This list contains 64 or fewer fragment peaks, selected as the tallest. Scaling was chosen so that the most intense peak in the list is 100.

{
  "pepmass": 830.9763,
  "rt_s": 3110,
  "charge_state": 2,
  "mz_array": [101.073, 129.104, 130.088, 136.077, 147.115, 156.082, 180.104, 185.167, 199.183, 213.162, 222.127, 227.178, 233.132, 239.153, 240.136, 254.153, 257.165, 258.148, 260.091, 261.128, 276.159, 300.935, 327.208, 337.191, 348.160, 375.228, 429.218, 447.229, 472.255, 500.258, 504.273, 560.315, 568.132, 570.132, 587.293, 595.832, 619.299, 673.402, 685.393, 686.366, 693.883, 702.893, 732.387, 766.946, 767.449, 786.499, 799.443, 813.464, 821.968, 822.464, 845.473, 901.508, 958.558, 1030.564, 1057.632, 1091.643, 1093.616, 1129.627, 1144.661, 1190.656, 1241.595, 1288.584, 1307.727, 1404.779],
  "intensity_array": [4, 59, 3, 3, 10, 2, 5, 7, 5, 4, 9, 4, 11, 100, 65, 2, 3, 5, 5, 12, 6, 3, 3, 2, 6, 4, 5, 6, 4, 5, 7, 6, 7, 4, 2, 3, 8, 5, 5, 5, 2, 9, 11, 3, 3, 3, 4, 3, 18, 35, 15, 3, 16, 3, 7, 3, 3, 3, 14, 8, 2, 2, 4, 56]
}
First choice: QKPYSVILLDEVEK
Estimated probability: 0.99
Theoretical neutral mass: 1659.9083 Da
Intensity explained: 86%
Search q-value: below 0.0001
Measured neutral mass: 1659.938 Da
Order not fixed by the main ion series: none
Annotation: y1 = 147.115; y2 = 276.159; y3 = 375.228; y4 = 504.273; y5 = 619.299; y6 = 732.387; y7 = 845.473; y8 = 958.558; y9 = 1057.632; y10 = 1144.661; y11 = 1307.727; y12 = 1404.779; y12^2 = 702.893; y13^2 = 766.946; b2 = 257.165; y1-18 = 129.104; y1-17 = 130.088; y2-18 = 258.148; y12-18^2 = 693.883; b2-18 = 239.153; b2-17 = 240.136; b3-17 = 337.191; b4-17 = 500.258; b5-17 = 587.293; b6-17 = 686.366; b7-17 = 799.443; a1 = 101.073; precursor-18^2 = 821.968; precursor-17^2 = 822.464; int(VI-28) = 185.167; int(IL-28) = 199.183; int(VI) = 213.162; int(IL) = 227.178; int(PY-28) = 233.132; int(PY) = 261.128; int(PYS) = 348.160; int(PYSV) = 447.229; int(PYSVI) = 560.315; int(PYSVIL) = 673.402; Y immonium = 136.077; y13^2 13C = 767.449

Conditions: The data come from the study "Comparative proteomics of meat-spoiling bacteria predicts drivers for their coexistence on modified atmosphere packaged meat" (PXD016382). Experimental condition: material: bacterial cells; medium: meat simulation medium; time: exponential growth phase. Proteolysis: trypsin. For these measurements the instrument was Q Exactive HF-X and fragmentation was done by HCD.